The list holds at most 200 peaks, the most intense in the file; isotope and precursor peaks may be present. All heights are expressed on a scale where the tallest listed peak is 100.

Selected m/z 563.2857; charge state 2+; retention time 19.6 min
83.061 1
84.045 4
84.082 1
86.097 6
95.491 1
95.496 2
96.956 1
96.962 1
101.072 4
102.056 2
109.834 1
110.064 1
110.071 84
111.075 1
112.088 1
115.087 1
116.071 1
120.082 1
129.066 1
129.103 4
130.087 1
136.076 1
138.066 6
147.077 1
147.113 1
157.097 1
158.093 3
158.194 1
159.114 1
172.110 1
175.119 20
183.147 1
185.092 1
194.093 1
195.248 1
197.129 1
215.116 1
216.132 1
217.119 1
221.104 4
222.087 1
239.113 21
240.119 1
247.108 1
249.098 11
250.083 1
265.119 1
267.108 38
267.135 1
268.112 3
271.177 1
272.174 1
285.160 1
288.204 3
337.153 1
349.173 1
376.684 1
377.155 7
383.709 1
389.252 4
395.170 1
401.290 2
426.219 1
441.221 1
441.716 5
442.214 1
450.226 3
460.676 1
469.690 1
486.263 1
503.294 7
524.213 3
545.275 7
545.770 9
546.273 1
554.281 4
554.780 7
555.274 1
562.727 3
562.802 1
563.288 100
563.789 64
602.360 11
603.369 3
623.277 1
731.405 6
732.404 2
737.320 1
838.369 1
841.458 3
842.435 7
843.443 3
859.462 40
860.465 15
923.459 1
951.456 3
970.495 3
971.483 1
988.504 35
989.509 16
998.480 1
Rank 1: HEQEVNTLR
Est. probability: 99%
Modified residues: none | Monoisotopic mass: 1124.5574 Da | Matched intensity: 86% | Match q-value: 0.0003
Peaks accounted for: precursor 2+ = 563.288, Imm-H = 110.071, precursor 2+ iso1 = 563.789, y7 = 859.462, b2 = 267.108, y8 = 988.504, a2 = 239.113, y1 = 175.119, y8 iso1 = 989.509, y7 iso1 = 860.465, b2-H2O = 249.098, y5 = 602.360, b3-H2O = 377.155, precursor-NH3 2+ = 554.780, y7-NH3 = 842.435, y4 = 503.294, y6 = 731.405, Imm-L/I = 86.097, Imm-E-H2O = 84.045, precursor-H2O 2+ = 554.281, Imm-Q = 101.072, y3 = 389.252, y7-H2O = 841.458, b4 = 524.213, y2 = 288.204, b2 iso1 = 268.112, y1-NH3 = 158.093, y7-NH3 iso1 = 843.443, b8 = 951.456, y8-H2O = 970.495, y5 iso1 = 603.369, Imm-E = 102.056, y6 iso1 = 732.404, b3 = 395.170, b5 = 623.277, y8-NH3 = 971.483, b7 = 838.369, b6 = 737.320, Imm-H iso1 = 111.075, y2-NH3 = 271.177, a2 iso1 = 240.119, a8 = 923.459, y4-NH3 = 486.263, Imm-R-NH3 = 112.088

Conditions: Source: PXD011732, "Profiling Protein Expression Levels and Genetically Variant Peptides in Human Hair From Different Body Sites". The origin of the sample is Homo sapiens. The protease here was trypsin. Fragmentation: HCD; instrument: Q Exactive.